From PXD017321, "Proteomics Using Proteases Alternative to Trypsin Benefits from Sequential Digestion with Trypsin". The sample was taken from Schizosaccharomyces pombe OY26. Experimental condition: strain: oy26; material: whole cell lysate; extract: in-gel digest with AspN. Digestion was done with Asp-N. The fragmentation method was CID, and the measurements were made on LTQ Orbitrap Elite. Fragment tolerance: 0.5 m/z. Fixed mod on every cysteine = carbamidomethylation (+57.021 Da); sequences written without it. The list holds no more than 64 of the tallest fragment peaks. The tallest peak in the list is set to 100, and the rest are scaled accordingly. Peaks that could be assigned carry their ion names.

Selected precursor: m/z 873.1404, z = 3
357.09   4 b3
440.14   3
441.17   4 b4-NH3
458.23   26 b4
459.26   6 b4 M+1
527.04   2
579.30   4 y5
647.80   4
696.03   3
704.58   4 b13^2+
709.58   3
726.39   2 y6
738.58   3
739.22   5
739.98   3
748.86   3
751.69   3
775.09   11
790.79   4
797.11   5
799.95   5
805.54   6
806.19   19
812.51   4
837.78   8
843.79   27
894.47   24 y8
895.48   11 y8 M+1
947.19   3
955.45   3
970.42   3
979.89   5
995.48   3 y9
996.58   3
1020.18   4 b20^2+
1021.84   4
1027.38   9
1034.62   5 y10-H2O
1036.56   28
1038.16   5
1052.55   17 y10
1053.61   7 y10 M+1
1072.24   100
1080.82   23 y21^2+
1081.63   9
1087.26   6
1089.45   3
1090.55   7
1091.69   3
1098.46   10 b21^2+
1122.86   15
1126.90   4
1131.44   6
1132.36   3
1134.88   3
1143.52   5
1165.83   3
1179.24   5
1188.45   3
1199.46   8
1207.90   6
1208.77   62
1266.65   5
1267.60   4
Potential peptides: {"DQLTPITPLMLALSAGTPAFRGYLA": "99%"}
PTMs: none
Formula: C120H193N29O34S
Calculated monoisotopic mass: 2616.3985 Da
Explained intensity: 26%
Backbone bonds with an ion: 9 of 24
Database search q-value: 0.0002
Protein's organism: Schizosaccharomyces pombe
Order not fixed by the main ion series: D1-L3, P5-L13, S14-A15, P18-A19, G22-A25